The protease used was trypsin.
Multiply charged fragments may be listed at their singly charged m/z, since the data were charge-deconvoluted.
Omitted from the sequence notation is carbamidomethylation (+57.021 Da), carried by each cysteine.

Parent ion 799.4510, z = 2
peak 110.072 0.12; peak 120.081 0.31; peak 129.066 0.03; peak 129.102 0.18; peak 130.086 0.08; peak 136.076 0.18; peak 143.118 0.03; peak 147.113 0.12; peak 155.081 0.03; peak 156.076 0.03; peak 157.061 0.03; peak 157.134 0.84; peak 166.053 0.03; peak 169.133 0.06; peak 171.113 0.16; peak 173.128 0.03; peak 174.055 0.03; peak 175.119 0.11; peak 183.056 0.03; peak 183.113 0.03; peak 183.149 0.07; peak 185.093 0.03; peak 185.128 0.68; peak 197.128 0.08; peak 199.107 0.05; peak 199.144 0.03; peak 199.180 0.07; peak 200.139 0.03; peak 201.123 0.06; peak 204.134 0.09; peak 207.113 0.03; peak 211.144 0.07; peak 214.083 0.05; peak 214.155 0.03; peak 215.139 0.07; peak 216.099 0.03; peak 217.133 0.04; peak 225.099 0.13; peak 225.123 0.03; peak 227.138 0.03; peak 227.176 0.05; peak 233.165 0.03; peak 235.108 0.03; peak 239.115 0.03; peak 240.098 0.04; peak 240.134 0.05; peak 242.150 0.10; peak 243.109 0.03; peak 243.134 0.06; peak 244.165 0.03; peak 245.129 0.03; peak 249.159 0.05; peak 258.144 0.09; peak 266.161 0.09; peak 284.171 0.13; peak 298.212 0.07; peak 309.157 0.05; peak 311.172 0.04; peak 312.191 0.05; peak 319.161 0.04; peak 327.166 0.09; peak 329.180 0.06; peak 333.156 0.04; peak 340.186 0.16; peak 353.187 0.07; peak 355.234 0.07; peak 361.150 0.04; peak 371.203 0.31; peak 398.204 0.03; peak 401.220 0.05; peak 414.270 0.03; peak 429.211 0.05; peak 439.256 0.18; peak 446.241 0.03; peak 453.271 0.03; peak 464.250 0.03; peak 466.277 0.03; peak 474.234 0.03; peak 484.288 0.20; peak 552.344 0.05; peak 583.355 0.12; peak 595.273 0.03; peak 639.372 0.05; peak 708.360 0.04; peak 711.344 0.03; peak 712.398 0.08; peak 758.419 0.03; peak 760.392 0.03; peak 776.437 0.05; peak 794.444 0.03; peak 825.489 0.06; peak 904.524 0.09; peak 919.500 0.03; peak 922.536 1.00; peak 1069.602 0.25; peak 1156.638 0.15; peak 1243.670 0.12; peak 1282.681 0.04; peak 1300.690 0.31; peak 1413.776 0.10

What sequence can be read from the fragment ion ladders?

The precursor's neutral mass is 1596.887 Da, given m/z 799.4510 and charge 2+.

y series, read from the C-terminus, starting from water plus a proton (19.018):
y1 147.113: +128.095 = K
y2 284.171: +137.058 = H
y3 371.203: +87.032 = S
y4 484.288: +113.085 = L/I
y5 583.355: +99.067 = V
y6 712.398: +129.043 = E
y7 825.489: +113.091 = L/I
y8 922.536: +97.047 = P
y9 1069.602: +147.066 = F
y10 1156.638: +87.036 = S
y11 1243.670: +87.032 = S
y12 1300.690: +57.020 = G
y13 1413.776: +113.086 = L/I
Last y ion to whole peptide (MH+): 184.12 = a gap that may be A + L/I (this step gives no order)

b ladder from the N-terminus, baseline proton = 1.007:
b2 185.128: +184.121 = a gap that may be A + L/I (this step gives no order)
b3 298.212: +113.084 = L/I
b4 355.234: +57.022 = G

These singly charged ions give only part of the sequence: {184.121}LGSSFPLEVLSHK. I and L are not distinguished.

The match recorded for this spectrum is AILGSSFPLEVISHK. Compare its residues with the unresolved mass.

- AI: calculated 184.121, observed 184.121
The whole peptide comes to 1596.888 Da, against 1596.887 measured.

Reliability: 0.99
Peak annotations: H immonium (110.072), F immonium (120.081), y1-H2O (129.102), y1-NH3 (130.086), LG-CO internal (143.118), y1 (147.113), a2 (157.134), LG internal (171.113), IS-CO internal (173.128), IS-H2O internal (183.113), PL-CO internal (183.149), b2 (185.128), IL-CO internal (199.180), IS internal (201.123), SF-CO internal (207.113), PL internal (211.144), LE-CO internal (215.139), FP-CO internal (217.133), SH internal (225.099), LE-H2O internal (225.123), IL internal (227.176), SF internal (235.108), LGS-H2O internal (240.134), LE internal (243.134), FP internal (245.129), LGS internal (258.144), y2-H2O (266.161), y2 (284.171), b3 (298.212), PLE internal (340.186), b4 (355.234), y3 (371.203), PLEV internal (439.256), y4-H2O (466.277), y4 (484.288), y5 (583.355), PLEVIS internal (639.372), y6 (712.398), y7 (825.489), y8-H2O (904.524), y8 (922.536), y9 (1069.602), y10 (1156.638), y11 (1243.670), y12-H2O (1282.681), y12 (1300.690), y13 (1413.776)